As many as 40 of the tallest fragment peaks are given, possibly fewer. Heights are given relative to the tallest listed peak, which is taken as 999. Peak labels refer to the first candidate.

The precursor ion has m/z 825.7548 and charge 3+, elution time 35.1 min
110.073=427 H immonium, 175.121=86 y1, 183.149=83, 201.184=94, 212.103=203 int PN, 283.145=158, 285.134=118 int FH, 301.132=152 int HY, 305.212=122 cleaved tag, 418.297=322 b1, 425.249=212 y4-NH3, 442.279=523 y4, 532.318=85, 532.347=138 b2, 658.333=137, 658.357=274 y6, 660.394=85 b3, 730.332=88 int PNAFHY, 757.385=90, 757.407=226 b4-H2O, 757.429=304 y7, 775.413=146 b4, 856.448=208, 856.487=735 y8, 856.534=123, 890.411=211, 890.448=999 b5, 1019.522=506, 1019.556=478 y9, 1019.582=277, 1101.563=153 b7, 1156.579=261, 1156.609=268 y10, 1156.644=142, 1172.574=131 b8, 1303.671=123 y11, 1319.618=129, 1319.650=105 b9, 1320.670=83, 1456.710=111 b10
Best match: [iTRAQ8plex]-LNQDDPNAFHYVVSEPLGR (0.99)
Mods: an iTRAQ 8-plex tag on the N-terminus
Theoretical neutral mass: 2474.2497 Da
Mass error: -2.9 ppm
Intensity explained: 72%
Cleavages seen: 14 of 18
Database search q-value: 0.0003
Order taken from the database: P6-N7, S14-E15, P16-G18

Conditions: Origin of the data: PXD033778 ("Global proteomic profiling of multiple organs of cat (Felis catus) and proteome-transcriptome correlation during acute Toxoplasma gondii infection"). organism=Felis catus. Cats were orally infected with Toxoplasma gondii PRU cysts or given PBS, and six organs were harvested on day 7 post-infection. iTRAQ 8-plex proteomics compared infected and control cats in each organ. The enzyme used for digestion was trypsin. These spectra were measured on TripleTOF 5600.